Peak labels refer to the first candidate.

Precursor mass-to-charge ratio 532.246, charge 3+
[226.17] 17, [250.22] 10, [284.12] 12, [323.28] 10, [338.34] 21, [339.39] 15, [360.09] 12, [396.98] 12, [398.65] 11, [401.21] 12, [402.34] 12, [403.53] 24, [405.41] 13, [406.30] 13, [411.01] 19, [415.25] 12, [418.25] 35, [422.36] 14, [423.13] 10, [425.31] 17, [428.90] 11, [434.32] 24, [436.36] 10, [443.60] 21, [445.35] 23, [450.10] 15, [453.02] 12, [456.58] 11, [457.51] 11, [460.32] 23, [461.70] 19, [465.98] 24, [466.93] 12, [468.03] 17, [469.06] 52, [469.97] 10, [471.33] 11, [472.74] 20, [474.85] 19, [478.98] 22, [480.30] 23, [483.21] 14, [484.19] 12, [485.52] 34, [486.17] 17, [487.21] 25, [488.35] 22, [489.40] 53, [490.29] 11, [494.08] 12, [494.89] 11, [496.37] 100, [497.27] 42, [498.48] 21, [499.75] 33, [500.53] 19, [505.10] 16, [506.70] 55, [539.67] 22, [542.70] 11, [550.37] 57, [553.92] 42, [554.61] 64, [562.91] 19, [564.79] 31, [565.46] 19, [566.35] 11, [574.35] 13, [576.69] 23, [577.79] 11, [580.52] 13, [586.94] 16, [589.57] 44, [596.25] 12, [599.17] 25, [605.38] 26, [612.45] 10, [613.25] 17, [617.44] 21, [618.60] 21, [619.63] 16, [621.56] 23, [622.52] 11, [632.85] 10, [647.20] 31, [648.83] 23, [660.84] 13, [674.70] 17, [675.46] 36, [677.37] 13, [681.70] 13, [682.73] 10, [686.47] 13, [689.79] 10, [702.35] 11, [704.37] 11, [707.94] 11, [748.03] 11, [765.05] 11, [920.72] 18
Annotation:
  418.25 y4+
  489.40 y5+
  675.46 y6+
  505.10 y9++
  425.31 b7++
  553.92 b9++
  589.57 b10++
  490.29 y5+ iso1
Sequences that fit:
1. SVRDEFDAWAADGR	fairly confident
Mods: none
Theoretical neutral mass: 1593.7172 Da
Explained intensity: 12%
Bond coverage: 5 of 13
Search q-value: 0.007
Measured neutral mass: 1593.716 Da
Order not fixed by the main ion series: S1-E5, F6-D7, A11-R14

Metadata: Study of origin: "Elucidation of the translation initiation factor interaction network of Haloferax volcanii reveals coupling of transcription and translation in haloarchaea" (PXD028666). Sample: Haloferax volcanii. Sample details: material: cytoplasmic extract, nickel affinity eluate; extract: His6-tag co-affinity isolation, tryptic digest. Peptides were generated by digestion with trypsin. Peptides were fragmented with CID and the spectra were recorded on LTQ Orbitrap Velos. MS2 resolution: low (0.5 m/z tolerance).